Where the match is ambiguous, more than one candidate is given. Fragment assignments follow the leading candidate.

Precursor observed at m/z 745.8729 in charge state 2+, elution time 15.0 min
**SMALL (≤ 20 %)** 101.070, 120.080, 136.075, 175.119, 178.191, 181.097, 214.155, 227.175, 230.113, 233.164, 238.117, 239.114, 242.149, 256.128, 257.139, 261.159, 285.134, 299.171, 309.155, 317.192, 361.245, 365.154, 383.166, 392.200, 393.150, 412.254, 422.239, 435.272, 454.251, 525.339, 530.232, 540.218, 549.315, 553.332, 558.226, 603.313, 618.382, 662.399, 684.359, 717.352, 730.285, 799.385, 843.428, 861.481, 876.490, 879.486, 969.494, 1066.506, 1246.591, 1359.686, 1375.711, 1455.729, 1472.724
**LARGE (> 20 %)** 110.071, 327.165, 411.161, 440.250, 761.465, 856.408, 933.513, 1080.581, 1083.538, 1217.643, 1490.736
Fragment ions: y1 175.119, y3 435.272, y4 549.315, y5 662.399, y6 761.465, y7 876.490, y8 933.513, y9 1080.581, y10 1217.643, y12 1375.711, b4 411.161, b5 558.226, b7 730.285, b4-H2O 393.150, b5-H2O 540.218, a4 383.166, a5 530.232, precursor 1490.736, internal-FL-CO 233.164, internal-TH 239.114, internal-HF-CO 257.139, internal-FL 261.159, internal-HF 285.134, imm H 110.071, imm F 120.080
Hits:
- DGTHFGDVLNFLR [near certain]
Theoretical neutral mass: 1489.7314 Da
Precursor mass error: -0.1 ppm
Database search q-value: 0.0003
Precursor neutral mass: 1489.731 Da
Stretches of unproven order: G2-T3, F11-L12

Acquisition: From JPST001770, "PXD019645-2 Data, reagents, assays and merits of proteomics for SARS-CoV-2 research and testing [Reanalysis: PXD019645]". The study provides deep-scale proteomes of cell lines used in SARS-CoV-2 research (Calu-3, Caco-2, ACE2-transfected A549 and Vero E6) and follows proteome changes in Vero E6 cells on viral infection. It also builds spectral libraries for DIA and PRM assays of SARS-CoV-2 proteins. The proteins had been digested by trypsin. The measurements were made on Orbitrap Fusion Lumos.